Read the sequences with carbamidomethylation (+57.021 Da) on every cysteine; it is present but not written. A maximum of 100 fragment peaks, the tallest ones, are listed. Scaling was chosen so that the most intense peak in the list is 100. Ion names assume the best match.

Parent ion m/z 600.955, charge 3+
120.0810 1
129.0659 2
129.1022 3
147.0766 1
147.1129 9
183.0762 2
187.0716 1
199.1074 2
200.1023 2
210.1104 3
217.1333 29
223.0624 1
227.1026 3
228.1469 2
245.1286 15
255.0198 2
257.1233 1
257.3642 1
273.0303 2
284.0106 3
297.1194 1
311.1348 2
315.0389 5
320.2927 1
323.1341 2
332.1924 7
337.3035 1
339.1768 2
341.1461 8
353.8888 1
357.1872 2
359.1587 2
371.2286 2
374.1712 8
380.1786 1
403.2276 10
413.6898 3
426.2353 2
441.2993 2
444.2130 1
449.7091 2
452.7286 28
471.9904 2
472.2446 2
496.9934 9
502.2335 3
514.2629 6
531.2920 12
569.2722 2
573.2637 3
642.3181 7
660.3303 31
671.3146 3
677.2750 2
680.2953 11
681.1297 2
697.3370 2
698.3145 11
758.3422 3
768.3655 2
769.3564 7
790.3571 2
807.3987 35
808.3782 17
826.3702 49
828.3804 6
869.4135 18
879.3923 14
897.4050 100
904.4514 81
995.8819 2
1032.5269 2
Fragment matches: 147.1129 is y1, 332.1924 is y3, 403.2276 is y4, 531.2920 is y5, 660.3303 is y6, 807.3987 is y7, 904.4514 is y8, 452.7286 is y8++, 357.1872 is b3, 698.3145 is b6, 769.3564 is b7, 826.3702 is b8, 413.6898 is b8++, 897.4050 is b9, 129.1022 is y1-H2O, 514.2629 is y5-NH3, 642.3181 is y6-H2O, 444.2130 is y8-NH3++, 183.0762 is b2-H2O, 339.1768 is b3-H2O, 680.2953 is b6-H2O, 341.1461 is b6-NH3++, 879.3923 is b9-H2O, 869.4135 is a9, 129.0659 is int AG, 187.0716 is int DA, 199.1074 is int PE-CO, 200.1023 is int QA, 217.1333 is int PF-CO, 227.1026 is int PE, 228.1469 is int AR, 245.1286 is int PF, 257.1233 is int QAG, 374.1712 is int PFE, 573.2637 is int PFEQA, 120.0810 is immonium F
Suggested sequence: EARPEDAGAPFEQAGQK 99%
Molecular formula: C76H117N23O28
Theoretical neutral mass: 1799.8438 Da
Share of listed intensity explained: 84%
Cleavages seen: 11 of 16
Source protein: Epidermal growth factor receptor kinase substrate 8-like protein 2 (EPS8L2, Q9H6S3)
Location: 548-564
Neutral mass: 1799.843 Da

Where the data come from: organism=Homo sapiens. Fragmentation | HCD.